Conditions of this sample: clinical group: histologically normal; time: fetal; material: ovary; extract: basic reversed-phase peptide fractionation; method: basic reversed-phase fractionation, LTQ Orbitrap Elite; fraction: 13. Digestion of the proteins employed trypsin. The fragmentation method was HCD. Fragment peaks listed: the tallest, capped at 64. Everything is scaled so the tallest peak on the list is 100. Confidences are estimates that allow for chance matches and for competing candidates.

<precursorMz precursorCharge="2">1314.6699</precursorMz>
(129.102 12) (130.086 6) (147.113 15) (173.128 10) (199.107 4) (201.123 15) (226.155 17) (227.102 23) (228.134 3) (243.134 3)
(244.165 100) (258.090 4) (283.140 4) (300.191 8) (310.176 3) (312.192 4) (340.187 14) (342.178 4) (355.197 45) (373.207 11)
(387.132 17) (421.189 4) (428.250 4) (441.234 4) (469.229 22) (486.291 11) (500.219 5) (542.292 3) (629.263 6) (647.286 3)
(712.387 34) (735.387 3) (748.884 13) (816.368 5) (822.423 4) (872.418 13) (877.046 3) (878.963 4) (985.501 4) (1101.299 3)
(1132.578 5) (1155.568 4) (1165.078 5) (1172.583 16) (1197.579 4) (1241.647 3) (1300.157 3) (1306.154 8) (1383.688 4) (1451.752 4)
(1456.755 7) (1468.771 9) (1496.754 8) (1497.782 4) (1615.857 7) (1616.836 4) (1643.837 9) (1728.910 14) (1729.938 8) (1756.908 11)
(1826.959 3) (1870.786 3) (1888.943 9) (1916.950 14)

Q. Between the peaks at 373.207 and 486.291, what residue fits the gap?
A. The two peaks differ by 113.084; this matches leucine or isoleucine (L/I), residue mass 113.084.

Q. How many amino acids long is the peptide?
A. Length: 22 residues.

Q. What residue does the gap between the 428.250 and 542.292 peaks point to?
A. The residue matching the gap of 114.042 is asparagine (N), residue mass 114.043.

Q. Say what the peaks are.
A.
y_1 +K 147.113
y_2 +P 244.165
y_3 +E 373.207
y_4 +I 486.291
y_6 +PE 712.387
y_7 +C(cam) 872.418
y_8 +L 985.501
y_9 +F 1132.578
y_12 +PNI 1456.755
y_19^2 1165.078
b_2 +SL 201.123
b_3 +V 300.191
b_4 +Q 428.250
b_5 +N 542.292
b_7 +NC(cam) 816.368
b_10 +LSR 1172.583
b_12 +PN 1383.688
b_13 +I 1496.754
b_13^2 748.884
b_14 +F 1643.837
b_14^2 822.423
b_15 +L 1756.908
b_15^2 878.963
b_16 +C(cam) 1916.950
y_1-18 129.102
y_1-17 130.086
y_2-18 226.155
y_3-18 355.197
b_10-17 1155.568
a_2 173.128
a_13 1468.771
a_15 1728.910
a_16 1888.943
parent-17^2 1306.154
PE-28 internal 199.107
PE internal 227.102
VQ internal 228.134
EI internal 243.134
C(cam)P internal 258.090
PEI internal 340.187
VQN internal 342.178
C(cam)PE internal 387.132
FLC(cam) internal 421.189
PEIE internal 469.229
LC(cam)PE internal 500.219

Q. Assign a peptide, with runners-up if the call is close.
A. SLVQNNC(cam)LSRPNIFLC(cam)PEIEPK
Posterior probability: 99%